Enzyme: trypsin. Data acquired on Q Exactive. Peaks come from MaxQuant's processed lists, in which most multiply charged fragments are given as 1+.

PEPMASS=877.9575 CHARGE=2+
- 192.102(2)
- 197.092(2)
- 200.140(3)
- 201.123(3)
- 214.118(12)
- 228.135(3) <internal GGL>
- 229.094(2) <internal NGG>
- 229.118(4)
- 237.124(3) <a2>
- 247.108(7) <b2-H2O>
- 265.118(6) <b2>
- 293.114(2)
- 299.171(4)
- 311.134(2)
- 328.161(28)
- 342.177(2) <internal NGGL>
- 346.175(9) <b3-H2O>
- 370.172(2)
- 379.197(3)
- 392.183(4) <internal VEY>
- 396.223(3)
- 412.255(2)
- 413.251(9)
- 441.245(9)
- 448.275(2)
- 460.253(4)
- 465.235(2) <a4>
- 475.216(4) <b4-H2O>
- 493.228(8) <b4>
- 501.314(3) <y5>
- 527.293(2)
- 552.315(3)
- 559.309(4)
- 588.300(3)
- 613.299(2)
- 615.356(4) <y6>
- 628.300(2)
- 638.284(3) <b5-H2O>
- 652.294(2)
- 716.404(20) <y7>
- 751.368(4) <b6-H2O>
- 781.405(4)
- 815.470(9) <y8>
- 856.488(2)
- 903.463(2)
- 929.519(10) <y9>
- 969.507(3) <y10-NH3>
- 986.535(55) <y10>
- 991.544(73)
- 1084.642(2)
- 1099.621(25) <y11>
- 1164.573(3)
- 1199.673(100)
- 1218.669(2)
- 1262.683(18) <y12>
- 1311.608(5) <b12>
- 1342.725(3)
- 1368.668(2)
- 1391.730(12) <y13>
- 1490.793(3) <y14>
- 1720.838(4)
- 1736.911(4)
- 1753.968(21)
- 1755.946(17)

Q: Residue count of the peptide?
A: Peptide length = 16 residues.

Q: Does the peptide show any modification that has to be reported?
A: None.

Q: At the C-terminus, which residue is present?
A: R (arginine).

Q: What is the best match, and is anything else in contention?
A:
#1 YTVEYLGNVTNGGLVR, 0.99

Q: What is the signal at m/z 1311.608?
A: That peak, m/z 1311.608, is b12: the first 12 residues (YTVEYLGNVTNG), charge 1+.

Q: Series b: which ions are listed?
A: b2, b4 and b12.

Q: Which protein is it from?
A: Bleomycin hydrolase (NEMVEDRAFT_v1g86594, A7RM23), residues 285 to 300.

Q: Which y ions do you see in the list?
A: y5, y6, y7, y8, y9, y10, y11, y12, y13 and y14.